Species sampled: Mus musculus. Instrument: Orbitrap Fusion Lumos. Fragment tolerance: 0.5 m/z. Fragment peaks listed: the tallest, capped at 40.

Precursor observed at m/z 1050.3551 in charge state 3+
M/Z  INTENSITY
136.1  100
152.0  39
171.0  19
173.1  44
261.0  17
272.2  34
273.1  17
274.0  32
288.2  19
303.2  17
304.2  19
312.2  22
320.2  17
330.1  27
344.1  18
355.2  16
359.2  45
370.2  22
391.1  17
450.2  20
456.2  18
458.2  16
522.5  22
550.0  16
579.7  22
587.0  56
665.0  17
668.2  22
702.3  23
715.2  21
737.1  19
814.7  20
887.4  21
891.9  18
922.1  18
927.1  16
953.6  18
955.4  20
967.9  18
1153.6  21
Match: no peptide assigned